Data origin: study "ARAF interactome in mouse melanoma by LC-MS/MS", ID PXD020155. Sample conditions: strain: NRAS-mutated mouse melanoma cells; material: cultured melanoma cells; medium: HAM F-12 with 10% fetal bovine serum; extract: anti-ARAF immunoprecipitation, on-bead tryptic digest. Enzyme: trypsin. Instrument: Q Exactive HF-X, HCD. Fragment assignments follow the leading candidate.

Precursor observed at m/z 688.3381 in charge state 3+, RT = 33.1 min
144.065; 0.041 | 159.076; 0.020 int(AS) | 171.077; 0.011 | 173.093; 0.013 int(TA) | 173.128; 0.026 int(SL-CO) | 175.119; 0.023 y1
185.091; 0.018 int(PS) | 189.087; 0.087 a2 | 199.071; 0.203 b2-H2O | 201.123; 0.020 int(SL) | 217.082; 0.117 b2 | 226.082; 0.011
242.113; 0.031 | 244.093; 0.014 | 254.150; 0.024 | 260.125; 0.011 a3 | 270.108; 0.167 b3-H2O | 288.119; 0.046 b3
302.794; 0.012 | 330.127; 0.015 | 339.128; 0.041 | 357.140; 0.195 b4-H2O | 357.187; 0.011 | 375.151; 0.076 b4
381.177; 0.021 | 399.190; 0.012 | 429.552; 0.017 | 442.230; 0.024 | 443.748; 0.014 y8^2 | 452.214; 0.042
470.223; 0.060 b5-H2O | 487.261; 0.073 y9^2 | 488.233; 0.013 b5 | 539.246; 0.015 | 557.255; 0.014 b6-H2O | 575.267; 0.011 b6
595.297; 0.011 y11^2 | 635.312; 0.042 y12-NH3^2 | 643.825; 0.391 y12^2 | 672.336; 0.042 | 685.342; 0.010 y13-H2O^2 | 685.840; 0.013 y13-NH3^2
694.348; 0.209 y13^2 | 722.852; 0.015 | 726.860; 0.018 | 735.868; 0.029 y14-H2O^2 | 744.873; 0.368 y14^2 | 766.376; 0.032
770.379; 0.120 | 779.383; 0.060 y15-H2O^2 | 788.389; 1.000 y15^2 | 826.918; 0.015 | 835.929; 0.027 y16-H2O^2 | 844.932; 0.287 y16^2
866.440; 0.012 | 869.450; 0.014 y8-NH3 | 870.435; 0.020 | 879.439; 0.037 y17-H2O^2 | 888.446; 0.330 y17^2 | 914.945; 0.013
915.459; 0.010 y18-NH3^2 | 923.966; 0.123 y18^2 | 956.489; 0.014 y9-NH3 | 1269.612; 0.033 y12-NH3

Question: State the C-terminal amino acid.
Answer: Arginine [R].

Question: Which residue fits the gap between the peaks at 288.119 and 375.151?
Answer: For a gap of 87.032, the match is serine (S), with residue mass 87.032.

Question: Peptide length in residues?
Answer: It contains 20 residues.

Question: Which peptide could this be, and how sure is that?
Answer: DTASLSTTPSESPRAQATSR
Certainty: confident
Alternatives: n/a

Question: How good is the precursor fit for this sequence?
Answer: The m/z should be 688.3382 in theory, so the error is -0.1 ppm.

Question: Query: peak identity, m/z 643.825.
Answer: m/z 643.825 corresponds to y12^2, i.e. the last 12 residues (PSESPRAQATSR), charge 2+.